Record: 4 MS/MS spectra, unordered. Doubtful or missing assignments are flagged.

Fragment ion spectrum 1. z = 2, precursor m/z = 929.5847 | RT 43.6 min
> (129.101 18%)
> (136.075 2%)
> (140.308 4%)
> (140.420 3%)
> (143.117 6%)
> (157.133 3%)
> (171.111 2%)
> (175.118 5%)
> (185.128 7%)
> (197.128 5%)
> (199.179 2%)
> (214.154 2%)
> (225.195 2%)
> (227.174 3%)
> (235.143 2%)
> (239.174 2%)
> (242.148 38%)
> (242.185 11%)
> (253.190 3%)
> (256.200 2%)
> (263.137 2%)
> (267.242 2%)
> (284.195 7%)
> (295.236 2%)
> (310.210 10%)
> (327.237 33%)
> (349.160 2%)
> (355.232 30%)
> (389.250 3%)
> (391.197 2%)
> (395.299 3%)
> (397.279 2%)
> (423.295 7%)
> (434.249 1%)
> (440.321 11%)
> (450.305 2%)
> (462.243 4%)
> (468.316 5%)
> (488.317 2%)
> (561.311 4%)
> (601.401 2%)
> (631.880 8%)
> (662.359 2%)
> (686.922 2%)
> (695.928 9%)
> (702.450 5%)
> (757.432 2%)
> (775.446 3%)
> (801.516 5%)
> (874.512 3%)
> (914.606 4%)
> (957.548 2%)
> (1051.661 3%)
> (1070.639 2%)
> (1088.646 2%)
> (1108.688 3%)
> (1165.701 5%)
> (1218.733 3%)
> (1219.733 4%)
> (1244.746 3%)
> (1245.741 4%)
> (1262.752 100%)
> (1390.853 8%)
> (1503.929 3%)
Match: LAGLLKPGGHLVTLVTLR
Certainty: very high, 99%
Also possible: none found
Chemical formula: C86H152N24O21
Theoretical neutral mass: 1857.1564 Da
Order not shown by the fragments: L1-A2, T16-L17
Labelled peaks: {"1262.752": "y12", "242.148": "b3", "327.237": "a4", "355.232": "b4", "242.185": "internal LK", "440.321": "a5", "695.928": "y13²⁺", "1390.853": "y13", "631.880": "y12²⁺", "284.195": "internal GLL", "185.128": "b2", "143.117": "internal GL-CO", "468.316": "b5", "702.450": "y6", "801.516": "y7", "1165.701": "y11", "175.118": "y1", "561.311": "internal PGGHLV", "914.606": "y8", "462.243": "internal PGGHL", "157.133": "a2", "1108.688": "y10", "1503.929": "y14", "227.174": "internal LL", "389.250": "y3", "1244.746": "y12-H2O", "1051.661": "y9", "488.317": "y4", "349.160": "internal PGGH", "214.154": "a3", "199.179": "internal LL-CO", "171.111": "internal GL", "601.401": "y5", "450.305": "b5-H2O", "686.922": "y13-H2O²⁺"}

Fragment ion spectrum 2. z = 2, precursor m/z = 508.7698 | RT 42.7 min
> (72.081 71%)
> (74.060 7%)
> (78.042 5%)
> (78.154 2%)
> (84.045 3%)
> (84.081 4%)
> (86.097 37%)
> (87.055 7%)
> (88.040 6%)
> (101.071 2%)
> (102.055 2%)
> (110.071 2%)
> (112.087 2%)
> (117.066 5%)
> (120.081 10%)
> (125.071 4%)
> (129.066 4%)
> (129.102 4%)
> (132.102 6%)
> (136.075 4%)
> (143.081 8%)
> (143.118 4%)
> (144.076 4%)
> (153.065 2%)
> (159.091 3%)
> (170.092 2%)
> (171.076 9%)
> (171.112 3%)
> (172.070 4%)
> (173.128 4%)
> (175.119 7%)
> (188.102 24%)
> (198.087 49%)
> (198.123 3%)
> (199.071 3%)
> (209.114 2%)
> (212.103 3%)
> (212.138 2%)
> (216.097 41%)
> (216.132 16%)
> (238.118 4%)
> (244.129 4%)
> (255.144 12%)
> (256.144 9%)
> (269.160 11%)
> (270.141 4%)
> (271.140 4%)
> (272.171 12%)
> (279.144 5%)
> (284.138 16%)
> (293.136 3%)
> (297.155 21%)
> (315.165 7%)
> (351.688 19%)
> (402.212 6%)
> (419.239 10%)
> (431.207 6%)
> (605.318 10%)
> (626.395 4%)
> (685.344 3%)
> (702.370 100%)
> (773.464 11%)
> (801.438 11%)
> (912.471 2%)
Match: NTVPWFPR
Certainty: very high, 99%
Also possible: none found
Chemical formula: C49H69N13O11
Theoretical neutral mass: 1015.5240 Da
Order not shown by the fragments: N1-T2
Labelled peaks: {"702.370": "y5", "72.081": "imm(V)", "198.087": "b2-H2O", "216.097": "b2", "188.102": "a2", "297.155": "b3-H2O", "351.688": "y5²⁺", "284.138": "internal PW", "255.144": "y2-NH3", "272.171": "y2", "801.438": "y6", "120.081": "imm(F)", "605.318": "y4", "419.239": "y3", "256.144": "internal PW-CO", "315.165": "b3", "74.060": "imm(T)", "87.055": "a1", "175.119": "y1", "431.207": "internal PWF", "402.212": "y3-NH3", "159.091": "imm(W)", "685.344": "y5-NH3", "199.071": "b2-NH3", "112.087": "imm(R-NH3)"}

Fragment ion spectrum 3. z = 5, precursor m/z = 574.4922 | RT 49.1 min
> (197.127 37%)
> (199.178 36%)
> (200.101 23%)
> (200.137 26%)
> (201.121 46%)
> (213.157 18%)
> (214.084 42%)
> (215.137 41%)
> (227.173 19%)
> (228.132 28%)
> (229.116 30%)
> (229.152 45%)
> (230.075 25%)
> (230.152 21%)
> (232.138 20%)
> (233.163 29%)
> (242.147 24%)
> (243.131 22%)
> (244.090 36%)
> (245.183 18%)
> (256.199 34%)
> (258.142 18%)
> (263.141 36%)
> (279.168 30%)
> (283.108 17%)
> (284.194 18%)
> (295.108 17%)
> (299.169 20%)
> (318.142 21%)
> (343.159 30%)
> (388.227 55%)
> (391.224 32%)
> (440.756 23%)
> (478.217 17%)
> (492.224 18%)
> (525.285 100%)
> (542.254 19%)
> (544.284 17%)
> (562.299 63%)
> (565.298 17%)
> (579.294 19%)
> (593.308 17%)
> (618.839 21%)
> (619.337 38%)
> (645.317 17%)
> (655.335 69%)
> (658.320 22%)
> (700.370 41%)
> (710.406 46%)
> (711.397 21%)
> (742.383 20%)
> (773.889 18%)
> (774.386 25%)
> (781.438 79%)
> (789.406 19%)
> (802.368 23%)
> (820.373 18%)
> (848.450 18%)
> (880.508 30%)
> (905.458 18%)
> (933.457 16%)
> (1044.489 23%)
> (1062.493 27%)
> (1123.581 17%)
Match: DGTTRTTSLELFM[Oxidation]YLNEVAGKHGVGR
Certainty: very high, 99%
Also possible: none found
Chemical formula: C123H198N36O41S
Theoretical neutral mass: 2867.4236 Da
Order not shown by the fragments: D1-S8, L11-F12, N16-E17, G20-K21, G23-V24, G25-R26
Labelled peaks: {"525.285": "y5", "781.438": "y8", "562.299": "y11²⁺", "388.227": "y4", "710.406": "y7", "700.370": "y13²⁺", "391.224": "y8²⁺", "880.508": "y9", "343.159": "internal NEV", "228.132": "internal VAG", "1062.493": "b10", "774.386": "y14²⁺ M+1", "1044.489": "b18²⁺", "440.756": "y9²⁺", "802.368": "b8-H2O", "618.839": "y12²⁺", "232.138": "y2", "579.294": "b11-H2O²⁺", "905.458": "a9", "773.889": "y14²⁺", "820.373": "b8", "1123.581": "y11", "933.457": "b9"}

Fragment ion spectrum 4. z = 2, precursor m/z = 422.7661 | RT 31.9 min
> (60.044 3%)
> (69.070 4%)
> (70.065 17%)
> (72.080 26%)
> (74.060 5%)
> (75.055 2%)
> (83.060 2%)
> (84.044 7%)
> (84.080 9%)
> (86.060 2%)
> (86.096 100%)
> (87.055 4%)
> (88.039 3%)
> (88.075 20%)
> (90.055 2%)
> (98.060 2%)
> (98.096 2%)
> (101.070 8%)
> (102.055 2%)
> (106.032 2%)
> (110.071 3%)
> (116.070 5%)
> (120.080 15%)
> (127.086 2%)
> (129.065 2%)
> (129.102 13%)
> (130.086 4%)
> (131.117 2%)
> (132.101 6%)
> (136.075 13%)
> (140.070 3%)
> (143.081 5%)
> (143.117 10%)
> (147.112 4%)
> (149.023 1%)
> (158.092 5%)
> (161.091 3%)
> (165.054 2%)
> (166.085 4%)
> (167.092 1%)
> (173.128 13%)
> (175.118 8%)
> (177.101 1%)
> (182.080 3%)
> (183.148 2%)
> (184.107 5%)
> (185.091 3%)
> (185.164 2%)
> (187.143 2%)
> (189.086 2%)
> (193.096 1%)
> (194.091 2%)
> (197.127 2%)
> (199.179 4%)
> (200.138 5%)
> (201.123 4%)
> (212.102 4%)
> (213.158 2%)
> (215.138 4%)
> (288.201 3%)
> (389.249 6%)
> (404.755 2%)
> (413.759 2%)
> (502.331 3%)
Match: QTIITLR
Certainty: very low, 35%
Also possible: none of these - moderate, 65%
Labelled peaks: {"86.096": "imm(L/I)", "101.070": "a1", "175.118": "y1", "84.044": "imm(Q-NH3)", "389.249": "y3", "158.092": "y1-NH3", "74.060": "imm(T)", "212.102": "b2-H2O", "502.331": "y4", "288.201": "y2", "413.759": "precursor-H2O²⁺"}

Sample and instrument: The sample was digested using trypsin. Fragmentation was carried out by HCD.